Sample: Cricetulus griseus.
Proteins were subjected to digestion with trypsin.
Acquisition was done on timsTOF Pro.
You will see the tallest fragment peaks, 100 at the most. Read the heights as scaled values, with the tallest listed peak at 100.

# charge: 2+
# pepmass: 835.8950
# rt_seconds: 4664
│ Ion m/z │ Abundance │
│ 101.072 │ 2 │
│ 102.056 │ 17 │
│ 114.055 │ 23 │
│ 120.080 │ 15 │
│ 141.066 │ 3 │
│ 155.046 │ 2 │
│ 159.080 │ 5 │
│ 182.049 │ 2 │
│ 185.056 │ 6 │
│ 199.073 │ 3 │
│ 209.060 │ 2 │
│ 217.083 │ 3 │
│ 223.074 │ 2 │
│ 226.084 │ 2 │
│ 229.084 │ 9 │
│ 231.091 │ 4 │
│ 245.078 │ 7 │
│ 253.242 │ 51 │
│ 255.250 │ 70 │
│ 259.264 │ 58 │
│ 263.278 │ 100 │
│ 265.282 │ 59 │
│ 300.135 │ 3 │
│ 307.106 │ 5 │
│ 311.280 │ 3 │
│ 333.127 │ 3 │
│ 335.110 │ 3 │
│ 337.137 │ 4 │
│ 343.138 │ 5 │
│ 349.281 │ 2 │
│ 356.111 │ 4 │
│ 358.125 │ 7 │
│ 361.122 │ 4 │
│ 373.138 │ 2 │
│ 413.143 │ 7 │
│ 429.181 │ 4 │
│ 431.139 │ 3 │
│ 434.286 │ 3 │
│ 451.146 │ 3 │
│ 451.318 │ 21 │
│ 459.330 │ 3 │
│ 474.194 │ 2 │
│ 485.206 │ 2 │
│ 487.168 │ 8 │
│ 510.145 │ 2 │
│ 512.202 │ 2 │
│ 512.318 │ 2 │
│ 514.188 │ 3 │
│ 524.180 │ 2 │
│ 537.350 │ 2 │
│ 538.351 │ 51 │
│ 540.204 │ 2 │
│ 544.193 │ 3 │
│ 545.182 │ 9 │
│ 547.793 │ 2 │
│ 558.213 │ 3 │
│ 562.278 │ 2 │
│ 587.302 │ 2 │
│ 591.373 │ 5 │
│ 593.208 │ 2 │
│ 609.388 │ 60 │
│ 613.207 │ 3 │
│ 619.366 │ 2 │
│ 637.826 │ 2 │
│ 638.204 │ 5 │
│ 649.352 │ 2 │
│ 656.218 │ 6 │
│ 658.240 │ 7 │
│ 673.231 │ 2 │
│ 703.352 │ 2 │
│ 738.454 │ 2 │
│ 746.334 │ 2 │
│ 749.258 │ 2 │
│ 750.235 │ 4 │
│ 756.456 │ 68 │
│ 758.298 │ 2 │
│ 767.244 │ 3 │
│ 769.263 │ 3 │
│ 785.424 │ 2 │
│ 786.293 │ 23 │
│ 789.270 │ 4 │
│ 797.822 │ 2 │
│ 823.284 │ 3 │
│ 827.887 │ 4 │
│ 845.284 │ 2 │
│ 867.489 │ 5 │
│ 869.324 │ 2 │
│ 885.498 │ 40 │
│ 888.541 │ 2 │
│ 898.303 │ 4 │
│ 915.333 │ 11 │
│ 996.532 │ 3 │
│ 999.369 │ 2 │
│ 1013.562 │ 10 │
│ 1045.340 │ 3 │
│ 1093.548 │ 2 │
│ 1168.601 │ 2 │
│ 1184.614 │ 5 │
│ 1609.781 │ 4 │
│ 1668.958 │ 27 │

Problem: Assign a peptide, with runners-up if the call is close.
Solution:
  [+42.0106]-ADEEGNQEFASK[+304.2071], probability 99%

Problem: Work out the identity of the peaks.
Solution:
756.46 y4
609.39 y3
538.35 y2
885.50 y5
786.29 b7
114.06 b1
451.32 y1
102.06 immonium E
120.08 immonium F
915.33 b8
1013.56 y6
229.08 b2
487.17 b4
358.13 b3
658.24 b6
1184.61 y8
591.37 y3-H2O
867.49 y5-H2O
898.30 b8-NH3
431.14 int. DEEG
996.53 y6-NH3
544.19 b5
769.26 b7-NH3
434.29 y1-NH3
758.30 a7
101.07 immonium Q
738.45 y4-H2O